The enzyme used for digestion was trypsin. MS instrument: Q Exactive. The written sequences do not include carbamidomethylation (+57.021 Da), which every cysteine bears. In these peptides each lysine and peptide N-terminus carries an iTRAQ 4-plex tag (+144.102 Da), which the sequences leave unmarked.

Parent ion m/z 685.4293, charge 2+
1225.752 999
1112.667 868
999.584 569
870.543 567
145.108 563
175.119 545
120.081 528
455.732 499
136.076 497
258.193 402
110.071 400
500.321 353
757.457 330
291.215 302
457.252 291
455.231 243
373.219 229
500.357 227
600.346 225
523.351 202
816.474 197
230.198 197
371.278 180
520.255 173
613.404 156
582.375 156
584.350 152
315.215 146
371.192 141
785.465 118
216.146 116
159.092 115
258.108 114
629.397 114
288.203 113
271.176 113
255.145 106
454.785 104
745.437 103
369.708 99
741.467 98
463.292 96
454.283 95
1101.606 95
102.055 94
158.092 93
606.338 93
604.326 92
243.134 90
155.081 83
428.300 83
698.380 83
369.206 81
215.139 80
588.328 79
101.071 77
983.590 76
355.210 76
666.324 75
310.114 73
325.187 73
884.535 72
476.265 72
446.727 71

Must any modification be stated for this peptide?
No, nothing to report.

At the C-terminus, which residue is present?
Arginine (R).

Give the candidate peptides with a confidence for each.
1. LLELQELVLR	confident, 99%

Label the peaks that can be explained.
175.119 → y1
288.203 → y2
500.357 → y4
629.397 → y5
757.457 → y6
870.543 → y7
999.584 → y8
1112.667 → y9
258.193 → b1
371.278 → b2
500.321 → b3
613.404 → b4
741.467 → b5
983.590 → b7
158.092 → y1-NH3
271.176 → y2-NH3
230.198 → a1
371.192 → int(ELQ)
101.071 → Q immonium
102.055 → E immonium
145.108 → tag ion

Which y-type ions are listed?
y1, y2, y4, y5, y6, y7, y8 and y9.

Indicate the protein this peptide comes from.
Golgin subfamily A member 2 (Golga2, Q921M4), residues 879 to 888.

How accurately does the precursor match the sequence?
The calculated m/z comes out at 685.4304, for an error of -1.6 ppm.

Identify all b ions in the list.
b1, b2, b3, b4, b5 and b7.